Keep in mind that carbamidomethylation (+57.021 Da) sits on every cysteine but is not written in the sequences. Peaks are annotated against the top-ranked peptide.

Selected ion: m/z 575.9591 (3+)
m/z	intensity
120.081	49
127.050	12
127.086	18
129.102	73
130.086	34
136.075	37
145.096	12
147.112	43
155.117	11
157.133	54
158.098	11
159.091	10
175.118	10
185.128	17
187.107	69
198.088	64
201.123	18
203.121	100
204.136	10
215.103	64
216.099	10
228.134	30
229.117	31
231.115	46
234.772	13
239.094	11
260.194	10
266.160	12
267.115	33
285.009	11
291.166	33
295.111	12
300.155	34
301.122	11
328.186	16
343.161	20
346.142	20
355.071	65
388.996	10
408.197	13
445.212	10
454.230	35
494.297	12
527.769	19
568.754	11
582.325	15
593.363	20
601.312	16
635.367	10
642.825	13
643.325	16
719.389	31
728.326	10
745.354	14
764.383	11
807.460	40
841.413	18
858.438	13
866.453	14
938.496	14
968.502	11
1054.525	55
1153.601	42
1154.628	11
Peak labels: y1+ (147.112) | y2+ (204.136) | y3+ (291.166) | y4+ (454.230) | y5+ (582.325) | y6+ (719.389) | y7+ (866.453) | y9+ (1054.525) | y9++ (527.769) | y10+ (1153.601) | y11++ (642.825) | b2+ (228.134) | b3+ (343.161) | y1-H2O+ (129.102) | y1-NH3+ (130.086) | y2-NH3+ (187.107) | internal LDV (328.186) | internal DVM (346.142) | internal DVMV (445.212) | immonium F (120.081) | immonium Y (136.075) | y11++ 13C (643.325)
Putative peptide: [Carbamyl]-ALDVMVSTFHKYSGK (prob. 99%)
Modified residues: carbamylation on the N-terminus
Chemical formula: C77H120N20O23S
Calculated mass: 1724.8556 Da
Error: -0.1 ppm
Protein: Protein S100-A4 (S100A4, P26447)
Location: 8-22
Protein's organism: Homo sapiens
Precursor neutral mass: 1724.855 Da
Order not fixed by the main ion series: A1-L2, S7-T8

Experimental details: Taxon: Homo sapiens. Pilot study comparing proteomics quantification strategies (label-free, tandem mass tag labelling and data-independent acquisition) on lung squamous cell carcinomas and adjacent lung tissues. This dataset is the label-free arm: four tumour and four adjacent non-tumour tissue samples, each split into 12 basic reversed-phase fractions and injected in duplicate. Sample conditions: material: lung tissue; clinical group: lung squamous cell carcinoma tumor; method: label-free LC-MS/MS, Q Exactive, basic reversed-phase fractionation; fraction: bRPLC fraction 12. The enzyme used for digestion was trypsin. Fragmentation technique: HCD.